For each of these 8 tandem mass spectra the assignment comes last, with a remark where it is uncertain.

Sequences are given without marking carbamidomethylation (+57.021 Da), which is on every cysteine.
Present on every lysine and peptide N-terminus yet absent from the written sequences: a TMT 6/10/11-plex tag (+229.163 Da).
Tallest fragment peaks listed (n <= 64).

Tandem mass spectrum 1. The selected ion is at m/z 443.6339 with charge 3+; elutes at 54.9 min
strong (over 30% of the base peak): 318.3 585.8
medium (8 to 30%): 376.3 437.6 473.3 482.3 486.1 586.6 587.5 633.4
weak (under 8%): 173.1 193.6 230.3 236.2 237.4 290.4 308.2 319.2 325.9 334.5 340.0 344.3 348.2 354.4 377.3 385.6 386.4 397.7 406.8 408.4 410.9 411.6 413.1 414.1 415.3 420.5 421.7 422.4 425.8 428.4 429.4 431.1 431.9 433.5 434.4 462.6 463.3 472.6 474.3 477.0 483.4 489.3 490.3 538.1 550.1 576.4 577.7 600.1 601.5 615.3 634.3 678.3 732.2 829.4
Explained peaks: 193.6 -> b1^2, 376.3 -> y1, 377.3 -> y1 M+1, 386.4 -> b1, 420.5 -> b6^2, 437.6 -> p-H2O^3, 477.0 -> b7^2, 482.3 -> b2-NH3, 483.4 -> b2-NH3 M+1, 489.3 -> y2, 490.3 -> y2 M+1, 576.4 -> y3, 633.4 -> y4, 634.3 -> y4 M+1
Best candidate: RIPVGSLK as its M+1 isotope
Conf.: 99%
Not ruled out: none close
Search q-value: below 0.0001; From protein: Secretogranin-2 (Scg2, Q03517); Observed mass: 1327.880 Da (M+1 peak); Residues whose order the peaks leave open: I2-V4

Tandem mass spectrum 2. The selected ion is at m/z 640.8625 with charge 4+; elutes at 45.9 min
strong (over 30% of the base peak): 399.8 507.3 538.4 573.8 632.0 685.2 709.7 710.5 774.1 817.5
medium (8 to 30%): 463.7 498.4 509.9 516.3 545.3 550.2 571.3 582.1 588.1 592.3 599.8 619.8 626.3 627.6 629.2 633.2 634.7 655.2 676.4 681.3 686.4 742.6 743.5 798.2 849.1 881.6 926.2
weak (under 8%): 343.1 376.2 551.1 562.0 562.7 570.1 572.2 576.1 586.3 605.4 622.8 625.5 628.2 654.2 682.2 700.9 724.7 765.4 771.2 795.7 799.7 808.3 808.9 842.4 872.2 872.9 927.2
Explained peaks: 509.9 -> y7^2, 538.4 -> y8^2, 573.8 -> y9^2, 599.8 -> b10^2, 681.3 -> y11^2, 685.2 -> b5, 686.4 -> b5 M+1, 709.7 -> y12^2, 774.1 -> y13^2, 817.5 -> y14^2, 881.6 -> y15^2
Best candidate: AAAELLQSQGSQAGGSQTLKR as its M+1 isotope
Conf.: 99%
Not ruled out: none close
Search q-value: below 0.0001; From protein: Septin-6 (Septin6, Q9R1T4); Observed mass: 2559.421 Da (M+1 peak); Residues whose order the peaks leave open: A1-L5, S11-Q12, G15-R21

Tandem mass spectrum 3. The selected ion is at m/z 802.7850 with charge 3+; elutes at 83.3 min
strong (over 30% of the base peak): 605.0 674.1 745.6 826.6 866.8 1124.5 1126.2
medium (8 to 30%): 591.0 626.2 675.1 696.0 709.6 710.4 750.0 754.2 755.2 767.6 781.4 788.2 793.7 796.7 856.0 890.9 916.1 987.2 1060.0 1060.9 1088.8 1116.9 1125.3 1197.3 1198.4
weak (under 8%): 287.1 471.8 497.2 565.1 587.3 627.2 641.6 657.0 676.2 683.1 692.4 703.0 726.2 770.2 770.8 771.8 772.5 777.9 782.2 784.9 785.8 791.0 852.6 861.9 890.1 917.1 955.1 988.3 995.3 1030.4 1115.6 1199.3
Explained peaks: 287.1 -> b1, 497.2 -> b3, 605.0 -> b8^2, 626.2 -> b4, 627.2 -> b4 M+1, 674.1 -> y6, 675.1 -> y6 M+1, 683.1 -> b5, 709.6 -> b10^2, 726.2 -> a6, 745.6 -> b11^2, 754.2 -> b6, 755.2 -> b6 M+1, 777.9 -> y12^2, 826.6 -> y13^2, 861.9 -> y14^2, 866.8 -> b13^2, 890.9 -> y15^2, 987.2 -> y9, 988.3 -> y9 M+1, 1030.4 -> b16^2, 1060.0 -> y18^2, 1197.3 -> y11
Best candidate: GPLEGAPKPIAIEPCAGNR as its M+1 isotope
Conf.: 99%
Not ruled out: none close
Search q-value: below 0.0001; From protein: Attractin-like protein 1 (Atrnl1, Q6A051); Observed mass: 2405.333 Da (M+1 peak); Residues whose order the peaks leave open: P2-L3, P9-I10, I12-E13, P14-A16, G17-R19

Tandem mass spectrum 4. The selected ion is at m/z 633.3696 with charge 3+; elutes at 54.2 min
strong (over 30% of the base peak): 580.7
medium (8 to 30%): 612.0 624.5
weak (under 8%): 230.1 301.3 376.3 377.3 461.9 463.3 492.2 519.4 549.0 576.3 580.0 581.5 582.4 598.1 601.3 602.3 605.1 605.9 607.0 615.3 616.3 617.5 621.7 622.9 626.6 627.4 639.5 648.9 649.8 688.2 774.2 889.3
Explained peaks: 376.3 -> y1, 461.9 -> b7^2, 601.3 -> y3, 602.3 -> y3 M+1, 648.9 -> b11^2
Best candidate: RVPGAPDSSLSPQK as its M+1 isotope
Conf.: 80%
Not ruled out: none close
Observed mass: 1897.087 Da (M+1 peak)

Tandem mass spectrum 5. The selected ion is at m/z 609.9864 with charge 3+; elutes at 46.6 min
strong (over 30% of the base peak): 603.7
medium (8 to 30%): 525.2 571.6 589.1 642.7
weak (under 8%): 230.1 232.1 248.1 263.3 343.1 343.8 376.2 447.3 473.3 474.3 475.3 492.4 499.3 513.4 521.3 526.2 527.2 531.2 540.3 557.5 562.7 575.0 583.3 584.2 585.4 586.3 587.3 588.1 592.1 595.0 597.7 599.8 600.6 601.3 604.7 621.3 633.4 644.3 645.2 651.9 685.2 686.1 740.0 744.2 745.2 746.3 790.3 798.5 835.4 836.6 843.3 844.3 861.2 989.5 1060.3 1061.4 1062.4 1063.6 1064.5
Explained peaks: 232.1 -> y2, 492.4 -> b9^2, 499.3 -> b3, 525.2 -> y5, 571.6 -> b11^2, 603.7 -> p-H2O^3, 642.7 -> b12-H2O^2 or b12-NH3^2
Best candidate: LGVSPGGDAGTCPPVGR as its M+2 isotope
Conf.: 35%
Not ruled out: none close
Observed mass: 1826.937 Da (M+2 peak)

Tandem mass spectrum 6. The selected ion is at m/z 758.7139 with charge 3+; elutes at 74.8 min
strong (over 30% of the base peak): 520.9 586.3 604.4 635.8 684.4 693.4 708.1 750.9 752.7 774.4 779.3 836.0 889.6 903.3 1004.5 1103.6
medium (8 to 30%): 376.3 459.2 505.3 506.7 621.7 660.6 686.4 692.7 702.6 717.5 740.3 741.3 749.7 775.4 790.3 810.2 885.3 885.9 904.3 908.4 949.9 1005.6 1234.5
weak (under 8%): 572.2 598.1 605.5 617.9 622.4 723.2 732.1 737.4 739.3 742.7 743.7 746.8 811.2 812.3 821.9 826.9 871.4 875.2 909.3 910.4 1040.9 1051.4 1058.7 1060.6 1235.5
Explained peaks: 376.3 -> y1, 459.2 -> b2, 505.3 -> y2, 520.9 -> b7^2, 586.3 -> b8^2, 604.4 -> y3, 605.5 -> y3 M+1, 617.9 -> y9^2, 635.8 -> b9^2, 684.4 -> b10-H2O^2, 686.4 -> y10^2, 693.4 -> b10^2, 717.5 -> y4, 750.9 -> b11^2, 752.7 -> p-H2O^3, 774.4 -> y5, 775.4 -> y5 M+1, 779.3 -> b12^2, 790.3 -> b5, 826.9 -> b13-H2O^2, 836.0 -> b13^2, 885.9 -> b14^2, 889.6 -> y6, 903.3 -> b6, 904.3 -> b6 M+1, 908.4 -> y14^2, 949.9 -> b15^2, 1004.5 -> y7, 1005.6 -> y7 M+1, 1103.6 -> y8, 1234.5 -> y9, 1235.5 -> y9 M+1
Best candidate: NDGNCIHMVDN[Deamidated]GIVEK
Conf.: 99%
Not ruled out: none close
Precursor error: +0.6 ppm; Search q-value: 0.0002; Observed mass: 2273.120 Da; Residues whose order the peaks leave open: N1-D2, G3-C5

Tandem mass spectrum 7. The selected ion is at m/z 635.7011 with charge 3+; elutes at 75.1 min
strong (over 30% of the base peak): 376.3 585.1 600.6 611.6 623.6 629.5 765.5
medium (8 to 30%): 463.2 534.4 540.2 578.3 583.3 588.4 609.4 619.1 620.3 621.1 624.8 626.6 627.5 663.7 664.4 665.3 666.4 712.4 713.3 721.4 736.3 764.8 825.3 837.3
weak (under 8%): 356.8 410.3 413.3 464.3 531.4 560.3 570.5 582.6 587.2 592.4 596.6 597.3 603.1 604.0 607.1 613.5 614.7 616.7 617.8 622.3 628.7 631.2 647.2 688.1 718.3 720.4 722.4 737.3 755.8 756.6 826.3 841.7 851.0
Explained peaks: 376.3 -> y1, 463.2 -> y2, 464.3 -> y2 M+1, 534.4 -> b8^2, 540.2 -> y8^2, 560.3 -> y3-H2O, 578.3 -> y3, 585.1 -> b9^2, 611.6 -> b10-H2O^2, 613.5 -> b4, 620.3 -> b10^2, 629.5 -> p-H2O^3, 663.7 -> b11^2, 665.3 -> y4, 666.4 -> y4 M+1, 712.4 -> b5, 713.3 -> b5 M+1, 721.4 -> b12^2, 736.3 -> y5, 737.3 -> y5 M+1, 764.8 -> b13^2, 825.3 -> b6, 826.3 -> b6 M+1, 837.3 -> y6
Best candidate: VANVVINQTASDSK as its M+1 isotope
Conf.: 99%
Not ruled out: none close
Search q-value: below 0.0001; From protein: B-TFIID TATA-box binding protein associated factor 1 (Btaf1, E9QAE3); Observed mass: 1904.081 Da (M+1 peak); Residues whose order the peaks leave open: V1-V4, N7-Q8

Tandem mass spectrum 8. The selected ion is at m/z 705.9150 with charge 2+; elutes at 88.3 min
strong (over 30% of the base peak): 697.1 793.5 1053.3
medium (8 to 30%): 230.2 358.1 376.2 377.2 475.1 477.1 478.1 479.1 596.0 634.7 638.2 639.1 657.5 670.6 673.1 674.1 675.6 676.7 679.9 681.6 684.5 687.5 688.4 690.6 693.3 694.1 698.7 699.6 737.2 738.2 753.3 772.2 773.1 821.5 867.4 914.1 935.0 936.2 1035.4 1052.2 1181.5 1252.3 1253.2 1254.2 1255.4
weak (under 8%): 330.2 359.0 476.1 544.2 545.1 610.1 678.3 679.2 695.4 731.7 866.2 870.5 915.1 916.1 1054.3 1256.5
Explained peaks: 330.2 -> a1, 358.1 -> b1, 376.2 -> y1, 377.2 -> y1 M+1, 475.1 -> y2, 544.2 -> b2, 638.2 -> y3, 673.1 -> b3, 697.1 -> p-NH3^2, 737.2 -> y4, 772.2 -> b4, 866.2 -> y5, 1035.4 -> y6-NH3, 1052.2 -> y6
Best candidate: QWEVYVK as its M+1 isotope
Conf.: 98%
Not ruled out: none close
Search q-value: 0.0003; From protein: Ubiquitin carboxyl-terminal hydrolase 11 (Usp11, Q99K46); Observed mass: 1409.815 Da (M+1 peak); Residues whose order the peaks leave open: none

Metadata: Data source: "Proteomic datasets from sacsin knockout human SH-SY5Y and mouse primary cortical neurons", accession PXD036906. The sample derives from Mus musculus. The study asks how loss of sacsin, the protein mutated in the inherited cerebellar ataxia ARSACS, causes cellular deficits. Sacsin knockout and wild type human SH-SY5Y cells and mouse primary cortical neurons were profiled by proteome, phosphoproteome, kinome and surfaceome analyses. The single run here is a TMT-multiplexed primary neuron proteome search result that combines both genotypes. The proteins were cleaved with trypsin. Fragmentation technique: CID. Fragment masses are of low resolution, good to about 0.5 m/z.